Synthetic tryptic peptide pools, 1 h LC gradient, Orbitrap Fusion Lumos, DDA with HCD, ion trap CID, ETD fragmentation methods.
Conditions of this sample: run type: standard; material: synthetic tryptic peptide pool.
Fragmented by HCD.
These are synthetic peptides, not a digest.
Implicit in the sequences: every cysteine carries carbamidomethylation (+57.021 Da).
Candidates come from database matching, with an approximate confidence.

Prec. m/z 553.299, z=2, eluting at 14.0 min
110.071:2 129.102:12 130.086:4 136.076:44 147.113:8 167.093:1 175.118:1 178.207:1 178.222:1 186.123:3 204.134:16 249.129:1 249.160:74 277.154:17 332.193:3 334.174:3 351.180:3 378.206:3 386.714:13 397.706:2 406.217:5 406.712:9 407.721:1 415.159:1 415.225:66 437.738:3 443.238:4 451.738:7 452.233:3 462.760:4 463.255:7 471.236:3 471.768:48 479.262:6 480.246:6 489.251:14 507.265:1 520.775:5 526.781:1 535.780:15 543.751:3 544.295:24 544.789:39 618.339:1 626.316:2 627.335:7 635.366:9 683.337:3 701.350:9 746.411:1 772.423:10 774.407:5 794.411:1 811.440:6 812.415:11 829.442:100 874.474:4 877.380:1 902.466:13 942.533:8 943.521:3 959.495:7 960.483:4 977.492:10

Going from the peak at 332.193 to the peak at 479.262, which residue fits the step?
The step is 147.069; phenylalanine (F) has residue mass 147.068 and matches it.

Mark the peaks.
H immonium = 110.07; y1-H2O = 129.10; y1-NH3 = 130.09; Y immonium = 136.08; y1 = 147.11; y2-H2O = 186.12; y2 = 204.13; a2 = 249.16; b2 = 277.15; y3 = 332.19; b3 = 334.17; y6-NH3²⁺ = 378.21; y6²⁺ = 386.71; y7-NH3²⁺ = 406.71; y7²⁺ = 415.23; a4 = 443.24; b7²⁺ = 451.74; b7²⁺ iso1 = 452.23; y8-NH3²⁺ = 463.26; b4 = 471.24; y8²⁺ = 471.77; y4 = 479.26; b8²⁺ = 480.25; internal RFQG = 489.25; precursor-H2O²⁺ = 544.30; precursor-NH3²⁺ = 544.79; y5-NH3 = 618.34; b5 = 627.34; y5 = 635.37; a6 = 746.41; y6 = 772.42; b6 = 774.41; y7-NH3 = 812.42; y7 = 829.44; a7 = 874.47; b7 = 902.47; y8 = 942.53; y8 iso1 = 943.52; b8 = 959.50; b8 iso1 = 960.48

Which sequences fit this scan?
YLGHRFQGK
Confidence: confident

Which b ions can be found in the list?
b2, b3, b4, b5, b6, b7 and b8.

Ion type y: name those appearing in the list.
y1, y2, y3, y4, y5, y6, y7 and y8.

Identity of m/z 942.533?
At m/z 942.533 the ion is y8, which denotes the last 8 residues (LGHRFQGK), charge 1+.

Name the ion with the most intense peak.
The peak at m/z 829.442 comes from y7, that is, the last 7 residues (GHRFQGK), charge 1+.